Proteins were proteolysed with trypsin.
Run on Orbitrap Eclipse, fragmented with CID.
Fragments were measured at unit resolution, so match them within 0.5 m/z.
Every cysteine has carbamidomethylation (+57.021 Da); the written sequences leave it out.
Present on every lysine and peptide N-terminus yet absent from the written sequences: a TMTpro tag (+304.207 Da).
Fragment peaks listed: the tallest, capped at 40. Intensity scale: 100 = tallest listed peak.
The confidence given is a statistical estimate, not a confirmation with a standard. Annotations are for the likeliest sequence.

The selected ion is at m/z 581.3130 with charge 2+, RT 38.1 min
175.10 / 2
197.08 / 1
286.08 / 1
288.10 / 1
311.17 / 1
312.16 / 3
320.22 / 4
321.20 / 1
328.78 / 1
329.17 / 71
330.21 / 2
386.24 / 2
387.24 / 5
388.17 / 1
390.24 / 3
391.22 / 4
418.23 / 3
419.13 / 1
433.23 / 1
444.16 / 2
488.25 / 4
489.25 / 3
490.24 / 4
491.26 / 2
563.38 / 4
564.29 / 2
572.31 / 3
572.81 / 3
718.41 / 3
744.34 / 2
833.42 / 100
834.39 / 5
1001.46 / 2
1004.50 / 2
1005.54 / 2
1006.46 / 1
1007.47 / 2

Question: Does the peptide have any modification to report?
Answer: No, nothing to report.

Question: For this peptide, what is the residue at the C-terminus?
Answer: R (arginine).

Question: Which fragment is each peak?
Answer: 175.10: y1 +R, 329.17: y3 +PG, 744.34: y7, 418.23: b1 +I, 718.41: b4 +NGE, 833.42: b5 +D, 312.16: y3-NH3, 390.24: a1, 834.39: b5 M+1

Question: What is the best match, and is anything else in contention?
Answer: INGEDPGR 99%

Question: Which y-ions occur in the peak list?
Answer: y1, y3 and y7.

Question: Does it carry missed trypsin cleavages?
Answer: Zero.

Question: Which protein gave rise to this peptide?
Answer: biotin carboxylase (KY5_5057c, A0A291QF60), residues 336 to 343 (not unique: other genes encoding it, 1).

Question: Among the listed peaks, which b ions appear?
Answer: b1, b4 and b5.